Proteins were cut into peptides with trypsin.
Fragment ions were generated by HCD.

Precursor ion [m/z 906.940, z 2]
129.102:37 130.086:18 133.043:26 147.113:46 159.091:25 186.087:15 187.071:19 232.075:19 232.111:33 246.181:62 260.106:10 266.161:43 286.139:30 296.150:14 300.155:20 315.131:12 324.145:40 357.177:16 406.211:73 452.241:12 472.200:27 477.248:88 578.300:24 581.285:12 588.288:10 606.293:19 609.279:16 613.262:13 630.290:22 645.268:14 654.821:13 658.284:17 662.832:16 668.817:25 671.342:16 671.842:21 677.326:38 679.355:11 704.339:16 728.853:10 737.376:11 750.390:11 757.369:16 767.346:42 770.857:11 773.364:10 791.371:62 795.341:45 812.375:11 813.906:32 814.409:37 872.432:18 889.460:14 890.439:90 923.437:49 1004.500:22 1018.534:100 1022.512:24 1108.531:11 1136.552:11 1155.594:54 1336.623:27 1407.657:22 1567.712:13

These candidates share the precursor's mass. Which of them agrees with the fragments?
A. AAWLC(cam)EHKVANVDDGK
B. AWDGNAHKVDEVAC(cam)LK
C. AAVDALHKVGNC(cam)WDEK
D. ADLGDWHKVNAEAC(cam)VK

The peptide is ADLGDWHKVNAEAC(cam)VK (D). The matched b and y ions number 2 for A, 1 for B, 3 for C and 28 for D.

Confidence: 99%
Ion assignments:
| m/z | ion |
|---|---|
| 147.113 | y1 |
| 246.181 | y2 |
| 406.211 | y3 |
| 477.248 | y4 |
| 606.293 | y5 |
| 677.326 | y6 |
| 791.371 | y7 |
| 890.439 | y8 |
| 1018.534 | y9 |
| 1155.594 | y10 |
| 578.300 | y10(2+) |
| 671.342 | y11(2+) |
| 728.853 | y12(2+) |
| 757.369 | y13(2+) |
| 813.906 | y14(2+) |
| 187.071 | b2 |
| 300.155 | b3 |
| 357.177 | b4 |
| 472.200 | b5 |
| 658.284 | b6 |
| 795.341 | b7 |
| 923.437 | b8 |
| 1022.512 | b9 |
| 1136.552 | b10 |
| 1336.623 | b12 |
| 668.817 | b12(2+) |
| 1407.657 | b13 |
| 704.339 | b13(2+) |
| 129.102 | y1-H2O |
| 130.086 | y1-NH3 |
| 773.364 | y7-H2O |
| 872.432 | y8-H2O |
| 662.832 | y11-NH3(2+) |
| 1004.500 | b9-H2O |
| 630.290 | a6 |
| 767.346 | a7 |
| 186.087 | int(NA) |
| 232.075 | int(AC(cam)) |
| 232.111 | int(C(cam)V-CO) |
| 260.106 | int(C(cam)V) |
| 266.161 | int(HK) |
| 286.139 | int(DLG) |
| 296.150 | int(WH-CO) |
| 315.131 | int(NAE) |
| 324.145 | int(WH) |
| 452.241 | int(WHK) |
| 133.043 | imm C(cam) |
| 159.091 | imm W |
| 671.842 | y11(2+) iso1 |
| 814.409 | y14(2+) iso1 |